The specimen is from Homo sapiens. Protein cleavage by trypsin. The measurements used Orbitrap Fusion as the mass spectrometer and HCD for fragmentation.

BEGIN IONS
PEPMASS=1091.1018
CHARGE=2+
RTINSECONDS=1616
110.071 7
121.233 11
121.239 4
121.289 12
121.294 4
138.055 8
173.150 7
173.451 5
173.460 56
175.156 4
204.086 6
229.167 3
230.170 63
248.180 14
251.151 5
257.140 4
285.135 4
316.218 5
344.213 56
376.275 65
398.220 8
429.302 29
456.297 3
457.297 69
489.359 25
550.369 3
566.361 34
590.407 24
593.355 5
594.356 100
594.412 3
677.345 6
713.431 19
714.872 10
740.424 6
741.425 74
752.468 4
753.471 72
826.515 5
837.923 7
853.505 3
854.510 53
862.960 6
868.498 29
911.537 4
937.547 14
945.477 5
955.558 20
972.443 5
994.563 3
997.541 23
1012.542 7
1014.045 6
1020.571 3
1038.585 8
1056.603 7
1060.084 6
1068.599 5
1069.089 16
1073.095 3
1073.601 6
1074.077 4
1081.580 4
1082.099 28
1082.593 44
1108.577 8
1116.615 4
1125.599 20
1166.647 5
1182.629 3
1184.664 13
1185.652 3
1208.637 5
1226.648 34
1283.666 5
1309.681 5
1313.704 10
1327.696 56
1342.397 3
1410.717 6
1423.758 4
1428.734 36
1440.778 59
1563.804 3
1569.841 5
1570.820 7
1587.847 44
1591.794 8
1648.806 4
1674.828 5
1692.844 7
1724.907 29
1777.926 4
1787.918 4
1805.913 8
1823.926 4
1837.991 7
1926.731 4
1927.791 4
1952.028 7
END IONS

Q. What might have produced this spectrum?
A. [+229.1629]-NLHFLTTQEDYTLK[+229.1629]
Confidence: 0.99

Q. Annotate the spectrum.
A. {"594.356": "b3", "741.425": "b4", "753.471": "y4", "457.297": "b2", "376.275": "y1", "230.170": "whole tag", "1440.778": "y10", "1327.696": "y9", "344.213": "b1", "854.510": "b5", "1082.593": "precursor-NH3++", "1587.847": "y11", "1428.734": "b10", "566.361": "a3", "1226.648": "y8", "1724.907": "y12", "429.302": "a2", "868.498": "y5", "1082.099": "precursor-H2O++", "489.359": "y2", "590.407": "y3", "997.541": "y6", "1125.599": "y7", "955.558": "b6", "713.431": "a4", "937.547": "b6-H2O", "1184.664": "b8", "1313.704": "b9", "714.872": "b10++", "1108.577": "y7-NH3", "398.220": "int(LHF)", "1591.794": "b11", "1038.585": "b7-H2O", "1805.913": "b13", "1056.603": "b7", "1837.991": "y13", "1570.820": "y11-NH3", "837.923": "b12-H2O++", "1692.844": "b12", "110.071": "imm H", "862.960": "y12++", "1410.717": "b10-H2O", "1208.637": "y8-H2O", "826.515": "a5", "316.218": "a1", "1674.828": "b12-H2O", "251.151": "int(LH)", "1569.841": "y11-H2O", "1166.647": "b8-H2O", "1309.681": "y9-H2O", "1787.918": "b13-H2O", "1423.758": "y10-NH3", "257.140": "int(HF-CO)", "285.135": "int(HF)", "1777.926": "a13", "1563.804": "a11"}